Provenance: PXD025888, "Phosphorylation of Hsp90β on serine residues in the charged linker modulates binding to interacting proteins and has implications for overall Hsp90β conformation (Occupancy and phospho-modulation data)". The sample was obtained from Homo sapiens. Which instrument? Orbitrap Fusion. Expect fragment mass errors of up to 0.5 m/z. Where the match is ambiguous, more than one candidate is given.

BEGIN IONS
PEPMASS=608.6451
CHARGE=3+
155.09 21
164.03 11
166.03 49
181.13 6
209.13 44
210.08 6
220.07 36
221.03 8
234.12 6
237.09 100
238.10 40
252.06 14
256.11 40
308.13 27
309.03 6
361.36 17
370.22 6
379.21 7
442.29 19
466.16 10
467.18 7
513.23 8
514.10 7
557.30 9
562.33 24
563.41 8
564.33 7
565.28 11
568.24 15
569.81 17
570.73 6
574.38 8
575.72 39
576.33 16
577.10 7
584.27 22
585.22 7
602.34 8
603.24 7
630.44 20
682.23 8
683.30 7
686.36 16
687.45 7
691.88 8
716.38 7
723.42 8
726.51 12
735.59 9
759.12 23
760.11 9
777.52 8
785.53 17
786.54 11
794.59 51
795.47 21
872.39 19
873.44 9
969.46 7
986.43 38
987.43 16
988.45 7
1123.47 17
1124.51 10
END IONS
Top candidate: VHAAADK[Label:13C(6)15N(2)]HNSVEDSVTK[Label:13C(6)15N(2)] (prob. 99%)
Modified residues: a heavy SILAC label on K7 and a heavy SILAC label on K17; Calculated mass: 1822.9144 Da; Precursor mass error: -0.5 ppm; Source protein: Cyclin-T1 (CCNT1, O60563); Location: 486-502; Order not shown by the fragments: A5-D6, S10-V11
Fragment matches:
155.09 y1
256.11 y2
442.29 y4
557.30 y5
686.36 y6
872.39 y8
986.43 y9
1123.47 y10
562.33 y10^2+
630.44 y11^2+
723.42 y13^2+
759.12 y14^2+
794.59 y15^2+
575.72 y16^3+
237.09 b2
308.13 b3
379.21 b4
565.28 b6
569.81 b11^2+
691.88 b13^2+
735.59 b14^2+
969.46 y9-NH3
726.51 b14-H2O^2+
209.13 a2
687.45 y6 13C
873.44 y8 13C
987.43 y9 13C
1124.51 y10 13C